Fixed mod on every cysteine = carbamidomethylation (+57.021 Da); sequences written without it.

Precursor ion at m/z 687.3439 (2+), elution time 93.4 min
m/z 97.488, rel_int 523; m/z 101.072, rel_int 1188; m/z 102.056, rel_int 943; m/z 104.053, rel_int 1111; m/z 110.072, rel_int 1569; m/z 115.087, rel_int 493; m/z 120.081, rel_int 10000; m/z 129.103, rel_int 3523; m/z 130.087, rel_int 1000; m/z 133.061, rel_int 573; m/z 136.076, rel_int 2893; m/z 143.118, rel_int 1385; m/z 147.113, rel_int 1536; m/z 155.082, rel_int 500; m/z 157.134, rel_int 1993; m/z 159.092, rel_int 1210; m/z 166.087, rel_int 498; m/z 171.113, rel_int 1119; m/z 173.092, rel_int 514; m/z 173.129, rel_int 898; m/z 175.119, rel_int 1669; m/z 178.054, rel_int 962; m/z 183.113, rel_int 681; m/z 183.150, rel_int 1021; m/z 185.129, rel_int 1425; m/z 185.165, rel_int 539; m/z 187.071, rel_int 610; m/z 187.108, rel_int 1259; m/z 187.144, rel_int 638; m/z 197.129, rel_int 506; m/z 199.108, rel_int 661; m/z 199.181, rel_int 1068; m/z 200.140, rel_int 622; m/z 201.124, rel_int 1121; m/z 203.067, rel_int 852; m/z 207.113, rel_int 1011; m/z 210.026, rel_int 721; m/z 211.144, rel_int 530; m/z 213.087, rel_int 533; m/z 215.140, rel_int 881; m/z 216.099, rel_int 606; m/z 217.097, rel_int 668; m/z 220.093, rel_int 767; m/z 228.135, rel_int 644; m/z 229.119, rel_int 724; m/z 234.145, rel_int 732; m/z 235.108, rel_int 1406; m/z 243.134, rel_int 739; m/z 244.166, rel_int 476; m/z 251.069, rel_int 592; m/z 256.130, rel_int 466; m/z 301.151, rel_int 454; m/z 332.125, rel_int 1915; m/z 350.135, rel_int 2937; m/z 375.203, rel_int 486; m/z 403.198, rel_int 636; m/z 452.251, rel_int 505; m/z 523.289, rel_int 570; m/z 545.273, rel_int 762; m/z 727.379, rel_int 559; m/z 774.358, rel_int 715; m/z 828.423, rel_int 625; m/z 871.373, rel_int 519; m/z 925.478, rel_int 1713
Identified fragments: Imm-F = 120.081, y1-H2O = 129.103, y1-NH3 = 130.087, y1 = 147.113, a2 = 207.113, b2-H2O = 217.097, y2 = 234.145, b2 = 235.108, internal PTG = 256.130, b3-H2O = 332.125, b3 = 350.135, internal PTGF = 403.198, y4 = 452.251, y5 = 523.289, internal PTGFAA = 545.273, y7 = 727.379, y8 = 828.423, y9 = 925.478
Ranking:
* FSDVPTGFAAFSK | near certain, 99%
Elemental formula: C65H92N14O19
Theoretical neutral mass: 1372.6663 Da
Precursor mass error: +5.0 ppm
Backbone bonds with an ion: 9 of 12
Measured neutral mass: 1372.673 Da

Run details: Enzymatic digestion was performed using trypsin. Setup: Q Exactive, HCD.